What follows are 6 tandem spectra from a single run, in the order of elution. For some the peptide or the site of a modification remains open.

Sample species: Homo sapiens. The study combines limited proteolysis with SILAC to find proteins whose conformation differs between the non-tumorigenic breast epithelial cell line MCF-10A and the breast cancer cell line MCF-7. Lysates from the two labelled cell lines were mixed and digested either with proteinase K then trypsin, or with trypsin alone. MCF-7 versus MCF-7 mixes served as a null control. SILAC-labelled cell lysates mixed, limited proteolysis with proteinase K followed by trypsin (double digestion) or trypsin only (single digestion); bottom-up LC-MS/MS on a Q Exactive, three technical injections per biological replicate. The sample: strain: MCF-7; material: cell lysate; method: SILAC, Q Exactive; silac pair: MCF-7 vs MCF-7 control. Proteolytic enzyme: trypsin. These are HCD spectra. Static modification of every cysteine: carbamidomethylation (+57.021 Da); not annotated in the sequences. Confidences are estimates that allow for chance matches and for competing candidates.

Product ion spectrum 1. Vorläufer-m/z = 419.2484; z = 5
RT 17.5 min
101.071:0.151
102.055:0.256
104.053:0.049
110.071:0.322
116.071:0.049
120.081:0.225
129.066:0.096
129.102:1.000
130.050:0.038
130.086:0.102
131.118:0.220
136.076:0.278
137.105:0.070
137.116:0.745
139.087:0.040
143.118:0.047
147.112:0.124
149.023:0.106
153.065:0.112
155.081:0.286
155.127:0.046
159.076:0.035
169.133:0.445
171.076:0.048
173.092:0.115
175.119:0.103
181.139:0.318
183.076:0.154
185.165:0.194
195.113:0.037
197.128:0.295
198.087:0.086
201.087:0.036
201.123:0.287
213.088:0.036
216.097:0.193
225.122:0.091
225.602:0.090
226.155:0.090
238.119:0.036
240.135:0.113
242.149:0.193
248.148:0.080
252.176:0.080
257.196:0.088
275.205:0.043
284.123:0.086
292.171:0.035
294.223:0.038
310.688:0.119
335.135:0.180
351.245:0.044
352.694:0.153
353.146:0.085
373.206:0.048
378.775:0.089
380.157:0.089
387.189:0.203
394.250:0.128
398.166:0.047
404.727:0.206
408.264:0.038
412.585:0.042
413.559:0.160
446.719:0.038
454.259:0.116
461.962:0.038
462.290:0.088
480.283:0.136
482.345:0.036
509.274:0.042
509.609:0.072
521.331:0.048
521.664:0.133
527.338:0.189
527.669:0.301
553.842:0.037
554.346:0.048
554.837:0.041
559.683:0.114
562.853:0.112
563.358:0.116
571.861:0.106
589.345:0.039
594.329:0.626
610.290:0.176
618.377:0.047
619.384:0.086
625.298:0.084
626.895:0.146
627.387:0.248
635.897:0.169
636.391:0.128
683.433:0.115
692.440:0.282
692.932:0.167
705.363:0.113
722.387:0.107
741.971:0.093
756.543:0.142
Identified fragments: y1 147.112, y2 275.205, y6 756.543, y6^2+ 378.775, y9^2+ 571.861, y10^2+ 635.897, y11^2+ 692.440, y11^3+ 461.962, y12^2+ 741.971, y13^3+ 527.338, y14^3+ 559.683, b2 201.087, b6 610.290, y1-18 129.102, y1-17 130.086, y2-18 257.196, y9-18^2+ 562.853, y9-17^2+ 563.358, y10-18^2+ 626.895, y10-17^2+ 627.387, y11-18^2+ 683.433, b2-18 183.076, b3-18 284.123, b4-18 398.166, a1 102.055, a2 173.092, internal EEK 387.189, internal KPKK 482.345, Imm-Q 101.071, y13^3+ isotope 527.669
Peptide candidates:
* EATNPPVIQEEKPKKKKK: high
Error: +0.2 ppm; Bonds covered: 10 of 17; From protein: Protein disulfide-isomerase A3 (PDIA3, P30101); Neutral mass: 2091.206 Da

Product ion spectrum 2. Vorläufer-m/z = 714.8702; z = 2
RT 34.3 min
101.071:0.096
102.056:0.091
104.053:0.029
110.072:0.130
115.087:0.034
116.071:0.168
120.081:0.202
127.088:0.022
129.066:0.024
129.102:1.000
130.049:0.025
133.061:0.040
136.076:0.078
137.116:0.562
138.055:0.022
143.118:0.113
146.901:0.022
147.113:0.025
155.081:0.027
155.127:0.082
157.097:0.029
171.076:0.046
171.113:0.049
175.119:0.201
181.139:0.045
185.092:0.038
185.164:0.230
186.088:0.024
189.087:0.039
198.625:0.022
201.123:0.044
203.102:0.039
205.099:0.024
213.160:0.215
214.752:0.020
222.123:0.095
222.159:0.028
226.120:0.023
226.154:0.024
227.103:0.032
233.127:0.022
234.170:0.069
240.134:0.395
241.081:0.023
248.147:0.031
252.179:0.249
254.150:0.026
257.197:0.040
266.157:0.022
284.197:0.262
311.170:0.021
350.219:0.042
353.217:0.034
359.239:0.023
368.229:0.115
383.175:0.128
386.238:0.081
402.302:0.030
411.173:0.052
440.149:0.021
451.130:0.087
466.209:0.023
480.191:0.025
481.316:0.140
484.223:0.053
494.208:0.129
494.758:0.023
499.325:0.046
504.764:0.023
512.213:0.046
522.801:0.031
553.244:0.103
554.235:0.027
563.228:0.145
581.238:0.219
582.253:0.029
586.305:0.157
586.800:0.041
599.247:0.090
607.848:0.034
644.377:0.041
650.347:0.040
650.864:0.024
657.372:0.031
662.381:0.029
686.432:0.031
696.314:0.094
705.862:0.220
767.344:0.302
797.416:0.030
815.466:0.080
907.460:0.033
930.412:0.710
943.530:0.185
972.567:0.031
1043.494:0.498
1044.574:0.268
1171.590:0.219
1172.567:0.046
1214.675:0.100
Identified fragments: y1 175.119, y5 696.314, y6 767.344, y7 930.412, y8 1043.494, y9 1171.590, y9^2+ 586.305, y10^2+ 650.347, b3 386.238, b4 499.325, b5 662.381, b2-18 240.134, b3-18 368.229, b4-18 481.316, b5-18 644.377, a1 102.056, prec-18^2+ 705.862, internal YANM 480.191, Imm-M 104.053, Imm-F 120.081, Imm-Y 136.076
Peptide candidates:
* EKKLYANMFER: high
Error: +1.9 ppm; Bonds covered: 7 of 10; From protein: Peptidyl-prolyl cis-trans isomerase FKBP4 (FKBP4, Q02790); Neutral mass: 1427.726 Da

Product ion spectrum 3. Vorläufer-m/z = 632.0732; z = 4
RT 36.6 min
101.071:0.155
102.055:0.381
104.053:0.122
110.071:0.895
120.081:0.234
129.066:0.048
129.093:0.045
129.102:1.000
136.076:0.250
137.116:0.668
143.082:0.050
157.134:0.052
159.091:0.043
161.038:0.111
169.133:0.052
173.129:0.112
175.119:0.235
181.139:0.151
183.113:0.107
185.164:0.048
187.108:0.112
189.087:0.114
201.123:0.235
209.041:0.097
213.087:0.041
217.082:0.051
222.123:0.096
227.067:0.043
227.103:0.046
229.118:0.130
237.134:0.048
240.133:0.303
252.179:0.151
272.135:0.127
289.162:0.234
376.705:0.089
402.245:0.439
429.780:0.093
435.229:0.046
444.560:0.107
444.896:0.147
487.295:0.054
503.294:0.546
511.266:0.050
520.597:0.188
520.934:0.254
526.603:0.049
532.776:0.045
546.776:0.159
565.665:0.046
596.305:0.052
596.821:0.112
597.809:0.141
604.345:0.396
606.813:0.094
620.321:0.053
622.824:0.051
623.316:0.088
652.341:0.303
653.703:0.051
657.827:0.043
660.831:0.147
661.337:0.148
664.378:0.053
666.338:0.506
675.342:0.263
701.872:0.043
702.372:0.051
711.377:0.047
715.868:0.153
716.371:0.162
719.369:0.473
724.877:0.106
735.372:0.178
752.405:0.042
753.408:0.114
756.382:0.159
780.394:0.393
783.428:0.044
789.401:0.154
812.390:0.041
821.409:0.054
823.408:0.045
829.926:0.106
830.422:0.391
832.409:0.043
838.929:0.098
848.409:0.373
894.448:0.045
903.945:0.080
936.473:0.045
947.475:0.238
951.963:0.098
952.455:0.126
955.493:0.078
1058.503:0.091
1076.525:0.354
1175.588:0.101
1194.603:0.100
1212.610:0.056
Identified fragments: y1 175.119, y2 289.162, y3 402.245, y4 503.294, y5 604.345, y6 719.369, y7 848.409, y8 947.475, y9 1076.525, y10 1175.588, y19^3+ 756.382, b10 1212.610, b10^2+ 606.813, b11^2+ 675.342, b12^2+ 724.877, b13^2+ 789.401, b13^3+ 526.603, b14^2+ 838.929, y2-17 272.135, y9-18 1058.503, y14-18^2+ 812.390, b2-18 240.133, b6-18 752.405, b6-18^2+ 376.705, b10-18 1194.603, b10-18^2+ 597.809, b11-18^2+ 666.338, b12-18^2+ 715.868, b12-17^2+ 716.371, b13-18^2+ 780.394, b14-18^2+ 829.926, b14-17^2+ 830.422, b15-18^2+ 894.448, b16-18^2+ 951.963, b16-17^2+ 952.455, a1 102.055, internal DT-28 189.087, internal DL-28 201.123, internal DT 217.082, internal DL 229.118, internal HV 237.134, Imm-Q 101.071, Imm-H 110.071, b6-18 isotope 753.408
Peptide candidates:
* EKLQRDLEAEHVEVEDTTLNR with an M+1 precursor: fairly high
Bonds covered: 12 of 20; From protein: BolA-like protein 2 (BOLA2, Q9H3K6); Neutral mass: 2524.264 Da (M+1 peak)

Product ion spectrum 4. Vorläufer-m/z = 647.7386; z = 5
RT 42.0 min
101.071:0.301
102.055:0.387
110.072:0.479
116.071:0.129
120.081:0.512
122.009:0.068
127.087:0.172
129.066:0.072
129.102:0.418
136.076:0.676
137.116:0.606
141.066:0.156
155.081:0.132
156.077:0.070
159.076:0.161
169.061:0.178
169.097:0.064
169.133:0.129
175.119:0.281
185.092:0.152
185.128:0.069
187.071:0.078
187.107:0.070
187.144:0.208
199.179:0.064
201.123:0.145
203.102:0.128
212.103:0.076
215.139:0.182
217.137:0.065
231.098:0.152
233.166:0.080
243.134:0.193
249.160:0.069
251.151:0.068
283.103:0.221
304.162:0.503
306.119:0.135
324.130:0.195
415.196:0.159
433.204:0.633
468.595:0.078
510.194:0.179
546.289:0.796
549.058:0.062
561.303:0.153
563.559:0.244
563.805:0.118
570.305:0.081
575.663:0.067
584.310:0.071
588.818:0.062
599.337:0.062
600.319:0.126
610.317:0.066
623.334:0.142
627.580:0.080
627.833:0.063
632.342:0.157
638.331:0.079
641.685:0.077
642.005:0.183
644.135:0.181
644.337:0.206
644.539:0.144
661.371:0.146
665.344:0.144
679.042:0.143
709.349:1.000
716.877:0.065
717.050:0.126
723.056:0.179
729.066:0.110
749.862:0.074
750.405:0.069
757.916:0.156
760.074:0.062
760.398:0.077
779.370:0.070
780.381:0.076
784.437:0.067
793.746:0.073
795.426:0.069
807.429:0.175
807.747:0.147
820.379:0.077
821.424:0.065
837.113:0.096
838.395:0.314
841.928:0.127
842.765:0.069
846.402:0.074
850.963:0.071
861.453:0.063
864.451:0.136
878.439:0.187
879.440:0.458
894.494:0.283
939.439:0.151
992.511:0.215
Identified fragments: y1 175.119, y2 304.162, y3 433.204, y4 546.289, y5 709.349, y6 838.395, y7 939.439, b2 187.071, b3 324.130, b5 510.194, b12^2+ 610.317, b16^3+ 561.303, b20^3+ 723.056, y3-18 415.196, y6-18 820.379, b2-18 169.061, b3-18 306.119, a2 159.076, prec-17^5+ 644.135, Imm-Q 101.071, Imm-E 102.055, Imm-H 110.072, Imm-Y 136.076, prec-17^5+ isotope 644.337, prec-17^5+ 2nd isotope 644.539
Peptide candidates:
* ADHGEPIGRGTKVILHLKEDQTEYLEER with an M+1 precursor: fairly high
Bonds covered: 13 of 27; Neutral mass: 3233.657 Da (M+1 peak)

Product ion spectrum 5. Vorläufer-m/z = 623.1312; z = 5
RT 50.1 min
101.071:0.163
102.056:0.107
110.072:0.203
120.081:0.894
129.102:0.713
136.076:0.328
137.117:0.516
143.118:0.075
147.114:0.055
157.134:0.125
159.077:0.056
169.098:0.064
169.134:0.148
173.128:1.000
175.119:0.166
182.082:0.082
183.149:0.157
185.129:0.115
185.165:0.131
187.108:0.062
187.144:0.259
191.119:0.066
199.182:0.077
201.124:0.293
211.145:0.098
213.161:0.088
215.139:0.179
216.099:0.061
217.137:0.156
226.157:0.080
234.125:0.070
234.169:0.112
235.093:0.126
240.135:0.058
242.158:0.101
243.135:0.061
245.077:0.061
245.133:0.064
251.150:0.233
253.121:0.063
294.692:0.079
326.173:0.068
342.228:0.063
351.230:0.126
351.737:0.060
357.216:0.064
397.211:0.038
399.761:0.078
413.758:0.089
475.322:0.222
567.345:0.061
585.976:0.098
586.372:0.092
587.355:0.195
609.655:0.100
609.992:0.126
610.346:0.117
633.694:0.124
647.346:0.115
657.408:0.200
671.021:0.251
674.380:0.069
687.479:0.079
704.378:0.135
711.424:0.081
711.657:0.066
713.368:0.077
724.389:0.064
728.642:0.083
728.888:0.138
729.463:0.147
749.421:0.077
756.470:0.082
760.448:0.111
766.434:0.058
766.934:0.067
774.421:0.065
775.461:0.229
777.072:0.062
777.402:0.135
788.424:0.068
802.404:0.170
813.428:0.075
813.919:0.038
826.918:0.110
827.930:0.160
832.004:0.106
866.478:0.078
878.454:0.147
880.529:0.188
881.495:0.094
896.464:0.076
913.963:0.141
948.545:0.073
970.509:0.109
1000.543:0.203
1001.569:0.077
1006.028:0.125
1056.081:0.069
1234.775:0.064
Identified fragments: y1 175.119, y5 674.380, y6 788.424, y14^2+ 827.930, y15^2+ 878.454, y15^3+ 585.976, y16^2+ 913.963, y16^3+ 609.655, y17^2+ 970.509, y17^3+ 647.346, y18^2+ 1006.028, y18^3+ 671.021, b2 201.124, b23^3+ 813.428, b7-17 724.389, b16-17^2+ 813.919, a2 173.128, internal ALAT 357.216, Imm-E 102.056, Imm-H 110.072, Imm-F 120.081, Imm-Y 136.076, y16^3+ isotope 609.992
Peptide candidates:
* TVPKTVDNFVALATGEKGFGYKNSKFHR: fairly high
Error: -3.4 ppm; Bonds covered: 9 of 27; From protein: Peptidyl-prolyl cis-trans isomerase B (PPIB, P23284); Neutral mass: 3110.620 Da

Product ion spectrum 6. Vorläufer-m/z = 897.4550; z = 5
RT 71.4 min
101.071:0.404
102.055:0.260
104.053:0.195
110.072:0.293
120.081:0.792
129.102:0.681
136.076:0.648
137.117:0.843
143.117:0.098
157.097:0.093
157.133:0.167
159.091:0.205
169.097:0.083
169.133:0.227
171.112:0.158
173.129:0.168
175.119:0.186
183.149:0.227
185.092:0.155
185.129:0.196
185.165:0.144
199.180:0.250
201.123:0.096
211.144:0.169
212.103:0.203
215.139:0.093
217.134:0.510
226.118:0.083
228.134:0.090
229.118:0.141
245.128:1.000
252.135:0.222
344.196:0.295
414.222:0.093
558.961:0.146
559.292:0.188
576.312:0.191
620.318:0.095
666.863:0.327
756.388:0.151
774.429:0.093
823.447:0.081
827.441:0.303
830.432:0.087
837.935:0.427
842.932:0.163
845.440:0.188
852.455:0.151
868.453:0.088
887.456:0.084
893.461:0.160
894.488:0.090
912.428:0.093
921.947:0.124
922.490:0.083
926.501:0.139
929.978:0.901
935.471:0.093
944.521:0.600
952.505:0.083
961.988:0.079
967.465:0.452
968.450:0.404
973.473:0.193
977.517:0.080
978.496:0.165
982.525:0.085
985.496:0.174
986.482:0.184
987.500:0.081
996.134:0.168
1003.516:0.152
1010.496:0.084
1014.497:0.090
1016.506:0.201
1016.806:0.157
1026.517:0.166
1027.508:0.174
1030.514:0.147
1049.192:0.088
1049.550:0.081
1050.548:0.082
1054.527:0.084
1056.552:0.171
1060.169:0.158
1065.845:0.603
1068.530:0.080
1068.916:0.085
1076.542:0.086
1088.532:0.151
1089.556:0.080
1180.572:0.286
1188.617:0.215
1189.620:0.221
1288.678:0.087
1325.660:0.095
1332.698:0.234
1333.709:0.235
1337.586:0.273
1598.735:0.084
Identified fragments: y1 175.119, y6 774.429, y10 1332.698, y10^2+ 666.863, y13^2+ 837.935, y13^3+ 558.961, y15^2+ 929.978, y15^3+ 620.318, y27^3+ 1065.845, b5 576.312, b8 845.440, b9 944.521, y16-18^2+ 985.496, b5-17 559.292, b8-18 827.441, b8-18^2+ 414.222, b9-18 926.501, internal VPF 344.196, Imm-E 102.055, Imm-M 104.053, Imm-H 110.072, Imm-F 120.081, Imm-Y 136.076, Imm-W 159.091, y10 isotope 1333.709
Peptide candidates:
* KIGYNPATVPFVPISGWHGDNMLEPSPNMPWFKGWKVER with an M+1 precursor: low
Neutral mass: 4482.239 Da (M+1 peak)